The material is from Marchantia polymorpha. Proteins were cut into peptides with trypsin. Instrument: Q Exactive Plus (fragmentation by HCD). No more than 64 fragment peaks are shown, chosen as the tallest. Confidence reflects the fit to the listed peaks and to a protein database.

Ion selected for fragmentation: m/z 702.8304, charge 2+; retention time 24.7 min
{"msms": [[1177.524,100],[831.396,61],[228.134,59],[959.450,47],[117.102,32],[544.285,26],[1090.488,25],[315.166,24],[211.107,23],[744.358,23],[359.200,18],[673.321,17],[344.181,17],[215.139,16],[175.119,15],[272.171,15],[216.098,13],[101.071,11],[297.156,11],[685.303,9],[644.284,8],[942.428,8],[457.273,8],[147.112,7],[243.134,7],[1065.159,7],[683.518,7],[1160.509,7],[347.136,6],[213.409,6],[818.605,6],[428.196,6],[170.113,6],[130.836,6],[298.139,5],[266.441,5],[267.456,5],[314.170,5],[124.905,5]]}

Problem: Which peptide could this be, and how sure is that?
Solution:
1) VQSMQSAEGQSPR (confidence 99%)

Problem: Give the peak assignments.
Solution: imm Q at 101.071, y1 at 175.119, b2-NH3 at 211.107, int QS at 216.098, b2 at 228.134, y2 at 272.171, b3-H2O at 297.156, b3-NH3 at 298.139, b3 at 315.166, int QSM at 347.136, y3 at 359.200, b4-H2O at 428.196, y5 at 544.285, y6 at 673.321, y7 at 744.358, y8 at 831.396, y9-NH3 at 942.428, y9 at 959.450, y10 at 1090.488, y11-NH3 at 1160.509, y11 at 1177.524